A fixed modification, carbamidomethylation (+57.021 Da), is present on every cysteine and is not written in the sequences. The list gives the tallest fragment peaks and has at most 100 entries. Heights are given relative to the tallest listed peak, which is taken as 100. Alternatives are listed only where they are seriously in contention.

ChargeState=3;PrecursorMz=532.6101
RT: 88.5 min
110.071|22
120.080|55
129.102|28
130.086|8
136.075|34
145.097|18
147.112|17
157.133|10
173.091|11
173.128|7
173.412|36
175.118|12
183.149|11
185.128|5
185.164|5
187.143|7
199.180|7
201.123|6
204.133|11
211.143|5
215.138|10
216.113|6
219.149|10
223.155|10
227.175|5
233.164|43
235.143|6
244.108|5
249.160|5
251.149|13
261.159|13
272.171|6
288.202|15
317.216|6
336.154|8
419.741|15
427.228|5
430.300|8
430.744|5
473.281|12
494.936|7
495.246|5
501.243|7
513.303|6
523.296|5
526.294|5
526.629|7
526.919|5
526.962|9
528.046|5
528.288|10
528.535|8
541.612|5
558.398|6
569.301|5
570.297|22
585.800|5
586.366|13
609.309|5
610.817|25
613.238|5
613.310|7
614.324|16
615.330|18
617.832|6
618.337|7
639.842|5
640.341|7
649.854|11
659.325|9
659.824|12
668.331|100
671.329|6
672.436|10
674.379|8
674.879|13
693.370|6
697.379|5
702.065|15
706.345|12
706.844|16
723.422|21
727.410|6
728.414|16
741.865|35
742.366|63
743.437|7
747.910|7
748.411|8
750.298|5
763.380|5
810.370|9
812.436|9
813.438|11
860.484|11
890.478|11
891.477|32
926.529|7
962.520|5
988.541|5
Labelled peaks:
110.07,imm. H
120.08,imm. F
175.12,y1
233.16,a2
261.16,b2
430.74,y7++
473.28,y4
586.37,y5
610.82,y10++
659.33,y11-H2O++
659.82,y11-NH3++
668.33,y11++
723.42,y6
741.87,y12++
742.37,y12++ iso1
860.48,y7
988.54,y8
Plausible peptides:
1) LFDTMQHHLALNR (high)
Mods: none | Chemical formula: C70H110N22O19S | Precursor mass error: +2.9 ppm | Bond coverage: 9 of 12 | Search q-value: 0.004 | Protein match: Microtubule-associated protein 1B (MAP1B, P46821) | Protein positions: 1837-1849 | Neutral mass: 1594.808 Da | Peptide ends: one end was not made by the enzyme | Order not shown by the fragments: T4-M5, A10-N12

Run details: Origin (species): Homo sapiens. The proteins underwent trypsin digestion. Fragment spectra were generated by HCD and measured on Orbitrap Fusion.